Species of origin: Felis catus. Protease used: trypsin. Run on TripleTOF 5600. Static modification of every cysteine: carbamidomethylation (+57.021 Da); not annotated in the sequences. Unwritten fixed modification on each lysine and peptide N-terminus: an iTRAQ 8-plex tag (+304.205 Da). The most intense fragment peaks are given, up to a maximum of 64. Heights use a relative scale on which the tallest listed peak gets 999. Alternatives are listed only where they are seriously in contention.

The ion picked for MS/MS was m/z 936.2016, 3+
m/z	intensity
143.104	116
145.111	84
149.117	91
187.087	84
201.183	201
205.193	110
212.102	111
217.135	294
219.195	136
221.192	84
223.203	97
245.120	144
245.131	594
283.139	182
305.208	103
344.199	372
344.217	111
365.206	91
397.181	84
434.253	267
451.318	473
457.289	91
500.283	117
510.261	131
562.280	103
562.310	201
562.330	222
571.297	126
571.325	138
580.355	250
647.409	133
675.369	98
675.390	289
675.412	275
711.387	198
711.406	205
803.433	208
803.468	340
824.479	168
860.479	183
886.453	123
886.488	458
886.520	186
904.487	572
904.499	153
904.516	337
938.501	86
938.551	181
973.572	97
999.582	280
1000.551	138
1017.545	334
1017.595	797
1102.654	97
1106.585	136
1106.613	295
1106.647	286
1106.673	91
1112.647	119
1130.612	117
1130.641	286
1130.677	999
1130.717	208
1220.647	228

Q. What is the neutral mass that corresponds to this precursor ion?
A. That works out to 2805.583 Da: (m/z − 1.00728) × 3.

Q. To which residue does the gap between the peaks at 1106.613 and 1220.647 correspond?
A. The residue matching the gap of 114.034 is asparagine (N), residue mass 114.043.

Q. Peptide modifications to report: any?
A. None to report.

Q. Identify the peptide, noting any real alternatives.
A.
1) EQLQTLIPFVLNPANLMEK: 99%

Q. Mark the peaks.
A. 1130.677 -> b7, 1017.595 -> b6, 245.131 -> int LM, 451.318 -> y1, 886.488 -> b5-H2O, 803.468 -> b4, 1106.613 -> y7, 217.135 -> int LM-CO, 675.390 -> b3, 999.582 -> b6-H2O, 434.253 -> b1, 580.355 -> y2, 1220.647 -> y8, 711.406 -> y3, 562.310 -> b2, 886.520 -> y13-H2O 2+, 283.139 -> int NPA, 824.479 -> y4, 904.499 -> b5, 571.325 -> int PFVLN, 1000.551 -> b6-NH3, 647.409 -> a3, 1112.647 -> b7-H2O, 212.102 -> int NP, 305.208 -> intact tag, 397.181 -> int NPAN

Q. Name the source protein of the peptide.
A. GB1/RHD3-type G domain-containing protein (ATL3, A0ABI8AGF4), residues 273 to 291.

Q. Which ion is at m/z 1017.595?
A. m/z 1017.595 is assigned as b6, that is, the first 6 residues (EQLQTL), charge 1+.